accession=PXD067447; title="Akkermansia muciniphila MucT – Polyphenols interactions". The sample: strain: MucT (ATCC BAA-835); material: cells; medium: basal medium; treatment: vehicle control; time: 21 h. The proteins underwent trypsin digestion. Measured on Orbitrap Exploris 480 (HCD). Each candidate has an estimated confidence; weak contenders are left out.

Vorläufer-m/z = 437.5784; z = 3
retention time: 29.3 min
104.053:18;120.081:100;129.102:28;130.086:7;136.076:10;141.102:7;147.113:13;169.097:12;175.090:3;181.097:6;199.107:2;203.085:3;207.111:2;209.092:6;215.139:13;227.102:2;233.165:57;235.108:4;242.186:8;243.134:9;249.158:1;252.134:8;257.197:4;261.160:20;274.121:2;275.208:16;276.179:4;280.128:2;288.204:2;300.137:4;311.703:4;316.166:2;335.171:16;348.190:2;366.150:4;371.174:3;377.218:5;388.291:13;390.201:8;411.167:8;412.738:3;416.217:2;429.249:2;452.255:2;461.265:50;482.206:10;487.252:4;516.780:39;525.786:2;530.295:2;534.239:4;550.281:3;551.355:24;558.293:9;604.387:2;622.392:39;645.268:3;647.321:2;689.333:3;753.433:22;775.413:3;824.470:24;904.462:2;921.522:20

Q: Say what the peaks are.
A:
147.113  y1+ +K
275.208  y2+ +K
388.291  y3+ +L
551.355  y4+ +Y
276.179  y4++
622.392  y5+ +A
311.703  y5++
753.433  y6+ +M
377.218  y6++
824.470  y7+ +A
412.738  y7++
921.522  y8+ +P
461.265  y8++
525.786  y9++ +E
261.160  b2+ +FL
390.201  b3+ +E
487.252  b4+ +P
558.293  b5+ +A
689.333  b6+ +M
129.102  y1-H2O+
130.086  y1-NH3+
257.197  y2-H2O+
516.780  y9-H2O++
233.165  a2+
530.295  a5+
141.102  internal PA-CO
169.097  internal PA
175.090  internal AM-CO
199.107  internal EP-CO
203.085  internal AM
207.111  internal AY-CO
209.092  internal EP-H2O
215.139  internal LE-CO
227.102  internal EP
235.108  internal AY
242.186  internal LK
243.134  internal LE
274.121  internal AMA
300.137  internal PAM
348.190  internal AYL
366.150  internal MAY
371.174  internal PAMA
534.239  internal PAMAY
647.321  internal PAMAYL
104.053  Imm-M
120.081  Imm-F
136.076  Imm-Y

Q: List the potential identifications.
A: FLEPAMAYLKK (very high)

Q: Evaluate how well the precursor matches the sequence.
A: Expected m/z 437.5774; deviation +2.2 ppm.

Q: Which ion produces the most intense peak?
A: The m/z 120.081 peak is Imm-F, meaning the immonium ion of phenylalanine.